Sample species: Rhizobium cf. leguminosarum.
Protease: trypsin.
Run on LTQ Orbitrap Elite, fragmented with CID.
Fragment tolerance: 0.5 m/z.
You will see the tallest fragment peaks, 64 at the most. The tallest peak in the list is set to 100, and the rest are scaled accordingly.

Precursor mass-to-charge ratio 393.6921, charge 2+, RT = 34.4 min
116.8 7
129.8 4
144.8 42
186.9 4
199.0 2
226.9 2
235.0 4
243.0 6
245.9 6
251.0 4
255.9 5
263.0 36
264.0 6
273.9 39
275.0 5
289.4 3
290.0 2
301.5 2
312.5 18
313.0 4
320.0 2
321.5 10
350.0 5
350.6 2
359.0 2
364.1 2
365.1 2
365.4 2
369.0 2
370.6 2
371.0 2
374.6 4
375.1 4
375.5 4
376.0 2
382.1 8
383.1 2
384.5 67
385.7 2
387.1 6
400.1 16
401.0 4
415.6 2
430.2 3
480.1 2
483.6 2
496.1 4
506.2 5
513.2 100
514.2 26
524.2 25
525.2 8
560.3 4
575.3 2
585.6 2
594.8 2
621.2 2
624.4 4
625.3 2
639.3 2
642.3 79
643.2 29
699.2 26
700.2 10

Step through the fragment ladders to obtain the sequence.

Converting the precursor at m/z 393.6921 (2+) to neutral mass gives 785.370 Da.

y fragments, read from the C-terminus, starting with one water and one proton (19.018):
y2 263.0: +244.0 = a gap, perhaps D + E, or F + P, or L/I + M, or M(+15.99) + P
y3 400.1: +137.1 = H
y4 513.2: +113.1 = L/I
y5 642.3: +129.1 = E
y6 699.2: +56.9 = G
Between the last y ion and the whole peptide (MH+): 87.2 = S

The b series is read from the N-terminus and starts from a proton (1.007):
b2 144.8: +143.8 = a gap, perhaps G + S
b3 273.9: +129.1 = E
b4 387.1: +113.2 = L/I
b5 524.2: +137.1 = H
b6 621.2: +97.0 = P
MH+ minus water minus the last b ion: 147.2 = F

Peptide match SGELHPF; calc. mass 785.371 Da. The ladders do not distinguish L from I.

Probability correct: 0.99
Assigned peaks:
b2: 144.8
b3-H2O: 255.9
y2: 263.0
b3: 273.9
y5-H2O 2+: 312.5
y5 2+: 321.5
b4-H2O: 369.0
y3-H2O: 382.1
y3-H2O M+1: 383.1
precursor-H2O 2+: 384.5
b4: 387.1
y3: 400.1
y3 M+1: 401.0
b5-H2O: 506.2
y4: 513.2
y4 M+1: 514.2
b5: 524.2
b5 M+1: 525.2
b6: 621.2
y5: 642.3
y5 M+1: 643.2
y6: 699.2
y6 M+1: 700.2